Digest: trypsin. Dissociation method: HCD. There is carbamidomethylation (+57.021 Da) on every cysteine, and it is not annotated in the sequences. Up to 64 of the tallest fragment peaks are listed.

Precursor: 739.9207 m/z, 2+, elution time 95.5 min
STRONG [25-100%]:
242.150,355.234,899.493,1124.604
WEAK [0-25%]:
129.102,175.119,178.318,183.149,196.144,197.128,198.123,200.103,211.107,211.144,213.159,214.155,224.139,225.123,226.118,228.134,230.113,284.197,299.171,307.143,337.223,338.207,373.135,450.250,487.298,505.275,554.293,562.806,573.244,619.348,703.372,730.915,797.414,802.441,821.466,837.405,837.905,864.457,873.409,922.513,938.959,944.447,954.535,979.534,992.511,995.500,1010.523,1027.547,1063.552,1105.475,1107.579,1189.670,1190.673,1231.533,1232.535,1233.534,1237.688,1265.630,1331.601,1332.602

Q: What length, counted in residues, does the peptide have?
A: Its length is 13 residues.

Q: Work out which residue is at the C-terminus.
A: That is arginine (R).

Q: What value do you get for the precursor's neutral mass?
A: Mass (neutral) 1477.827 Da, computed as (m/z − 1.00728) × 2.

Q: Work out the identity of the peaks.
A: y1 +R at 175.119, y4 +ALQ at 487.298, y6 +TD at 703.372, y7 +V at 802.441, y8 +P at 899.493, y8(2+) at 450.250, y9 +Q at 1027.547, y10 +P at 1124.604, y10(2+) at 562.806, y11 +L at 1237.688, y11(2+) at 619.348, b2 +QL at 242.150, b3 +L at 355.234, y9-NH3 at 1010.523, y9-H2O(2+) at 505.275, y10-NH3 at 1107.579, y10-NH3(2+) at 554.293, b2-H2O at 224.139, b2-NH3 at 225.123, b3-H2O at 337.223, b3-NH3 at 338.207, a2 at 214.155, p-H2O(2+) at 730.915, LP-CO internal at 183.149, PV internal at 197.128, PQ-CO internal at 198.123, LP internal at 211.144, PQ internal at 226.118

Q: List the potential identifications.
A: QLLPQPVTDALQR 99%

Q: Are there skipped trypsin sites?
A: Count: 0.

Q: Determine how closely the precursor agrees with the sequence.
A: The theoretical value, m/z 739.9199, yields a relative error of +1.1 ppm.

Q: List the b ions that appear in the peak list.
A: b2 and b3.

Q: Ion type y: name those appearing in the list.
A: y1, y4, y6, y7, y8, y9, y10 and y11.